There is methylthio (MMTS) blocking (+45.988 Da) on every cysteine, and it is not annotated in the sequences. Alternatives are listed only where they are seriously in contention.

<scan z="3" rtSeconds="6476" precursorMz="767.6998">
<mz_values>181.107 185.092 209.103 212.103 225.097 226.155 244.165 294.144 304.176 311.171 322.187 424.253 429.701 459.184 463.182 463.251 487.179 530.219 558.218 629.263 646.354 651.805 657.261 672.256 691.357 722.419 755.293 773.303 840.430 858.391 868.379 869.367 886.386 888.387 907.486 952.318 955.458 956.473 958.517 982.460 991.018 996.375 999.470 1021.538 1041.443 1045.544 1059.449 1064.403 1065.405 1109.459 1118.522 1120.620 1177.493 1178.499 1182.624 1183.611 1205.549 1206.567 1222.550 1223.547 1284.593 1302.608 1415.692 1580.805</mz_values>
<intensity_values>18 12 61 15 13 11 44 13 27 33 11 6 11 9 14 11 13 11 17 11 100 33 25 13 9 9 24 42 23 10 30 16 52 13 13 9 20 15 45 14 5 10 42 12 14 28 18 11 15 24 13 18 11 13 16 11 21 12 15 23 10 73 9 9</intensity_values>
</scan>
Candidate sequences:
#1 LCSHANTLLPSYDGHPASFPK: 0.99
Modified residues: only the fixed ones
Molecular formula: C102H153N27O30S2
Mass error: +2.5 ppm
Bonds covered: 12 of 20
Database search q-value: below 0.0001
Source protein: Arrestin-related trafficking adapter 3 (ALY2, P47029)
Organism: Saccharomyces cerevisiae
Identified fragments:
internal HA-CO 181.107
internal PS 185.092
internal HA 209.103
internal SH 225.097
y2-H2O+ 226.155
y2+ 244.165
a4+ 459.184
internal PSYD 463.182
b4+ 487.179
a5+ 530.219
b5+ 558.218
y6+ 646.354
y12++ 651.805
internal PSYDGH 657.261
b6+ 672.256
b7-H2O+ 755.293
b7+ 773.303
y8+ 840.430
a8+ 858.391
b8-H2O+ 868.379
b8-NH3+ 869.367
b8+ 886.386
y9+ 955.458
b9+ 999.470
y10+ 1118.522
y11+ 1205.549
y12-H2O+ 1284.593
y12+ 1302.608
y13+ 1415.692

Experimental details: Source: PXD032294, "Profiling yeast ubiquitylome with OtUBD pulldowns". Species of origin: Saccharomyces cerevisiae. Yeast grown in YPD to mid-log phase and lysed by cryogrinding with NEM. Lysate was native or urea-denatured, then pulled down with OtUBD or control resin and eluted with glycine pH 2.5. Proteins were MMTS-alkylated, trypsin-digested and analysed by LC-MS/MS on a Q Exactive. Sample details: material: whole cell lysate, affinity pulldown eluate; medium: YPD; time: mid-exponential phase. Protease for the digest: trypsin. Acquisition instrument: Q Exactive.